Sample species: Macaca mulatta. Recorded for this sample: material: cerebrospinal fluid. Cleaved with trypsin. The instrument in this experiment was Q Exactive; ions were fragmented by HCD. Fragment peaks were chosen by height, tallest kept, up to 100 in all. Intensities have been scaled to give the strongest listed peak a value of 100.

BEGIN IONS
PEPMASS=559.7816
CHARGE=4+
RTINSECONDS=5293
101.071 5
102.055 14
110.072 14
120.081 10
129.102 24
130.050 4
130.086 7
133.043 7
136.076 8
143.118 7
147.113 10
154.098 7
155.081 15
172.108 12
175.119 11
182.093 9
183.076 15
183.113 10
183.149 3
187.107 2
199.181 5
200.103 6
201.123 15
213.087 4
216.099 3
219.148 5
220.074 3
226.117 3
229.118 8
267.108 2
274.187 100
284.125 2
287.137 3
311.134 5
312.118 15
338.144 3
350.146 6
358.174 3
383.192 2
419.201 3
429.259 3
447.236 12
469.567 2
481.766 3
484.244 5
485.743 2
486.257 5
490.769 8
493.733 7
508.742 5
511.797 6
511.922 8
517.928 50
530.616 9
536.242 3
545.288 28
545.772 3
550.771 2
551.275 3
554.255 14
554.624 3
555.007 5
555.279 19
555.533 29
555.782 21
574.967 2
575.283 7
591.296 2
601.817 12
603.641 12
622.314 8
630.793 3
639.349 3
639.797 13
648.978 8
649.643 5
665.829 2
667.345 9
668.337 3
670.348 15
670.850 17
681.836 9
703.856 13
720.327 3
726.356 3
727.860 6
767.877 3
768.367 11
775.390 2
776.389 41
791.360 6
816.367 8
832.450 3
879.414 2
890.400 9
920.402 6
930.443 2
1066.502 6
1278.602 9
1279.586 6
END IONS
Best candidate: QAEVSGIPDHLTSC(cam)VRPDVR (prob. 90%)
Elemental formula: C93H154N30O32S
Calculated monoisotopic mass: 2235.1066 Da
Precursor mass error: -4.2 ppm
Share of listed intensity explained: 57%
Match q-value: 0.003
Protein's organism: Macaca mulatta
Order not shown by the fragments: Q1-A2, E3-V4, S5-I7, L11-S13, C14-D18
Peak identities: a1 101.07 | immonium E 102.06 | immonium H 110.07 | immonium C(cam) 133.04 | a2 172.11 | y1 175.12 | b2-H2O 182.09 | b2-NH3 183.08 | internal VS 187.11 | b2 200.10 | internal EV-CO 201.12 | internal PD 213.09 | internal EV 229.12 | y2 274.19 | b3-H2O 311.13 | b3-NH3 312.12 | internal PDH 350.15 | internal GIPD 383.19 | y11+++ 447.24 | y8-H2O++ 485.74 | b10-H2O++ 508.74 | y13+++ 517.93 | b6-H2O 554.26 | p-H2O++++ 555.28 | p-H2O++++ M+1 555.53 | p-H2O++++ M+2 555.78 | y10++ 601.82 | y16+++ 603.64 | b7-H2O 667.35 | b13++ 668.34 | y11++ 670.35 | y11++ M+1 670.85 | y12++ 727.86 | y13-NH3++ 767.88 | y13++ 776.39 | b9-H2O 879.41